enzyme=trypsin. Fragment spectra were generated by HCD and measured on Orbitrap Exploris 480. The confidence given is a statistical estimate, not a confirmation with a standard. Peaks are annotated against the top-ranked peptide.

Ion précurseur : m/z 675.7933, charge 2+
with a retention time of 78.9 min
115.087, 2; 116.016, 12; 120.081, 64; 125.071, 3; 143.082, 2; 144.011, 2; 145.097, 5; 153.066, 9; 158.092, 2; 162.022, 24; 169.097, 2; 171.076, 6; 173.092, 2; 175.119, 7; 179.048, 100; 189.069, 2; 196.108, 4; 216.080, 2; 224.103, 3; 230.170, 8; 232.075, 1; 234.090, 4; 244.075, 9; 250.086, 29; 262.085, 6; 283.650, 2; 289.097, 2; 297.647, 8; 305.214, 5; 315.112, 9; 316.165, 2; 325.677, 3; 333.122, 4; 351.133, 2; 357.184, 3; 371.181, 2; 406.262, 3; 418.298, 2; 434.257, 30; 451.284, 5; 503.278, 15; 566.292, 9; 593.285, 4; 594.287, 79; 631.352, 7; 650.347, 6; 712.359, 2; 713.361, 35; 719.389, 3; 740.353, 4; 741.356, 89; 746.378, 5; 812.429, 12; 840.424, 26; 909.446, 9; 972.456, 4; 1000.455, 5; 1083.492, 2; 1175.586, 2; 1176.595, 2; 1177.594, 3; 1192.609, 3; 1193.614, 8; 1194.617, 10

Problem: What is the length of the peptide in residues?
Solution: Residue count: 8.

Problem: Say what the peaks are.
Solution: y1 +C(+57.02) at 179.048; y2 +A at 250.086; y3 +T at 351.133; b1 +(+304.21)-E at 434.257; b2 +C(+57.02) at 594.287; b3 +F at 741.356; b4 +V at 840.424; b5 +C(+57.02) at 1000.455; y2-H2O at 232.075; y3-H2O at 333.122; b6-H2O at 1083.492; a1 at 406.262; a2 at 566.292; a3 at 713.361; a4 at 812.429; a5 at 972.456; TA-CO internal at 145.097; TA internal at 173.092; C(+57.02)T-CO internal at 234.090; C(+57.02)T-H2O internal at 244.075; C(+57.02)T internal at 262.085; imm. F at 120.081; tag ion at 305.214

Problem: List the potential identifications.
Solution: (+304.21)-EC(+57.02)FVC(+57.02)TAC(+57.02) [firm, 99%]

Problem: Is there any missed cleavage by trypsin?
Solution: Count: 0.

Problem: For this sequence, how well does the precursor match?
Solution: Computed m/z 675.7942, giving -1.3 ppm error.

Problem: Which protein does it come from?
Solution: Four and a half LIM domains protein 2 (FHL2, Q14192), residues 184 to 191.

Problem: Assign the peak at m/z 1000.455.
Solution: Identity of m/z 1000.455: b5 - the first 5 residues (ECFVC), charge 1+.